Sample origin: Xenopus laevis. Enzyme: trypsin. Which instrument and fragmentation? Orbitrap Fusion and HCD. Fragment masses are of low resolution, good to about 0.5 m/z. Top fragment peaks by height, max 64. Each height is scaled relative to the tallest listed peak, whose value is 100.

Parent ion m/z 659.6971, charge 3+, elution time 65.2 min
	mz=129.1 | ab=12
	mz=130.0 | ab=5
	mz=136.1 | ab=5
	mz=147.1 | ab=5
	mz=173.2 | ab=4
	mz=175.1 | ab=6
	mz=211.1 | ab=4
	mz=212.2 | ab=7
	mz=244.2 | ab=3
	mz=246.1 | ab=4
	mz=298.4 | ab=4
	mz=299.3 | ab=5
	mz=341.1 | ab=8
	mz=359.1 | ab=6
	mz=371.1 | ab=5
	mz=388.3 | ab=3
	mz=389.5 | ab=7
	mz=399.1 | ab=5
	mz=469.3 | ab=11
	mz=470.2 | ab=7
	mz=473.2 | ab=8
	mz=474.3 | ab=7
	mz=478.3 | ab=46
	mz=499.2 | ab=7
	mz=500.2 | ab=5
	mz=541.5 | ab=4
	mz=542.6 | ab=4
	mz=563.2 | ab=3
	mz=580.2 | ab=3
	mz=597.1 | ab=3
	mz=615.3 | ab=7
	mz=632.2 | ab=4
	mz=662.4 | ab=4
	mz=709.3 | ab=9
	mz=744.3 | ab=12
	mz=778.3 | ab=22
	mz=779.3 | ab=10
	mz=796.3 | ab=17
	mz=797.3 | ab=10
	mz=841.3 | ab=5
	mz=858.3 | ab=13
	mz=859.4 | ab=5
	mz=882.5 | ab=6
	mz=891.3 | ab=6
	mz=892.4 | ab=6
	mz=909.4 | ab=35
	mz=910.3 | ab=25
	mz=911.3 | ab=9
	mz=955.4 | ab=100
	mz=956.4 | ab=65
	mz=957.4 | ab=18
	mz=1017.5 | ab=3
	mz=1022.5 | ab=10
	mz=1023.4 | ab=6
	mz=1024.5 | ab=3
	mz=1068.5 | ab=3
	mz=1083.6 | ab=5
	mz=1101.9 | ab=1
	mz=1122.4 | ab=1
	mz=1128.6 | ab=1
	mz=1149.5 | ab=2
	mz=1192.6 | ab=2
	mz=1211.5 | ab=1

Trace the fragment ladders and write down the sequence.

The 3+ precursor ion, m/z 659.6971, has neutral mass 1976.069 Da.

Start at 19.018 (water plus a proton) and follow the y series from the C-terminus:
y1 175.1: +156.1 = R
y2 246.1: +71.0 = A
y3 359.1: +113.0 = L/I
y5 615.3: +256.2 = tentatively K/Q + K/Q
y6 744.3: +129.0 = E
y7 858.3: +114.0 = N
y8 955.4: +97.1 = P
y9 1068.5: +113.1 = L/I
Delta mass, final y ion to intact peptide (MH+): 908.6 = an unread stretch

We read the b series from the N-terminus, starting from a proton (1.007):
b? 499.2: +498.2 = an unread stretch
b? 709.3: +210.1 = a gap consistent with L/I + P
b? 796.3: +87.0 = S
b? 909.4: +113.1 = L/I
b? 1022.5: +113.1 = L/I

That gives <gap 498.2><gap 210.1>SLLPNE<gap 256.2>LAR; these steps do not settle the rest. L stands for leucine or isoleucine, which have the same mass.

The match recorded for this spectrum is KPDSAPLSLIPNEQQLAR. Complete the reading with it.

KPDSA accounts for the 498.2 gap (calc. 498.244).
PL accounts for the 210.1 gap (calc. 210.137).
QQ accounts for the 256.2 gap (calc. 256.117).
Peptide mass: 1976.069 Da (calculated).

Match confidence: 99%
Labelled peaks: y1 175.1, y4^2 244.2, y2 246.1, y3 359.1, y8^2 478.3, b5 499.2, y5 615.3, b7 709.3, y6 744.3, b8-H2O 778.3, b8 796.3, b8 isotope 797.3, y7-NH3 841.3, y7 858.3, y7 isotope 859.4, b9-NH3 892.4, b9 909.4, b9 isotope 910.3, y8 955.4, y8 isotope 956.4, b10 1022.5, b10 isotope 1023.4, y9 1068.5